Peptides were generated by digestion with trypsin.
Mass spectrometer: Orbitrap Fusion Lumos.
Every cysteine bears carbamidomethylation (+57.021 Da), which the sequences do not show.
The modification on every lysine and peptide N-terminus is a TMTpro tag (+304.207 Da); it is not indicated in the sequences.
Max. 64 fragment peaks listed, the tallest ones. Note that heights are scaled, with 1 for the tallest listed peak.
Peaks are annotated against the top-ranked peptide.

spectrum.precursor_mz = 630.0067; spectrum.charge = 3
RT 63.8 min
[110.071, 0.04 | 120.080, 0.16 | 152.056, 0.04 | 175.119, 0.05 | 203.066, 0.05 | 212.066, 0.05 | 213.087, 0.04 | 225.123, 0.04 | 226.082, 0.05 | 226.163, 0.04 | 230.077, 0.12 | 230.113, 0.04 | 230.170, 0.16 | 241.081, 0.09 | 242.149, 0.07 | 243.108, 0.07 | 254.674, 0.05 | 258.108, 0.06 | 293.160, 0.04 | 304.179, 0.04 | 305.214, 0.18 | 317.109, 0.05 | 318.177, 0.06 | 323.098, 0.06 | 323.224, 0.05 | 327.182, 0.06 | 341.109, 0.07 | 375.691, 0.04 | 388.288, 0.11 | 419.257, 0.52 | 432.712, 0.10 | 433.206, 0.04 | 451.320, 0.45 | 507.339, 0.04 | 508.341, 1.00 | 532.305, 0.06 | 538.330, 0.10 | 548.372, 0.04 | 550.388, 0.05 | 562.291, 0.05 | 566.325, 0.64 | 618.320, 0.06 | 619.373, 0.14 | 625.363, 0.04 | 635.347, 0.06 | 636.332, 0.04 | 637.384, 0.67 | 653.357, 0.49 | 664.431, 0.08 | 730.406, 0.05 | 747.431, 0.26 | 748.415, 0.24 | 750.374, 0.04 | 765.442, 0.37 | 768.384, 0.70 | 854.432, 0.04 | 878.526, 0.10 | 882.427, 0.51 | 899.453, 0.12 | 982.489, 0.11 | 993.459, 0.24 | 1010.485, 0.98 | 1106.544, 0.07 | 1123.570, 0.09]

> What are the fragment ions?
{"120.080": "immonium F", "203.066": "int SD", "226.163": "y1(2+)", "230.077": "int DN", "230.113": "int QE-28", "242.149": "int QL", "243.108": "int NQ", "254.674": "y2(2+)", "258.108": "int QE", "305.214": "intact tag", "317.109": "int SDN", "419.257": "b1", "451.320": "y1", "508.341": "y2", "538.330": "a2", "566.325": "b2", "619.373": "y3-18", "625.363": "a3", "635.347": "b3-18", "636.332": "b3-17", "637.384": "y3", "653.357": "b3", "747.431": "y4-18", "748.415": "y4-17", "750.374": "b4-18", "765.442": "y4", "768.384": "b4", "854.432": "a5", "878.526": "y5", "882.427": "b5", "982.489": "a6", "993.459": "b6-17", "1010.485": "b6", "1106.544": "b7-17", "1123.570": "b7"}

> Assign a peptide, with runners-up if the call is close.
NFSDNQLQEGK [99%]

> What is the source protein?
Transgelin-2 (Tagln2, Q9WVA4), residues 161 to 171.

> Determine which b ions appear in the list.
b1, b2, b3, b4, b5, b6 and b7.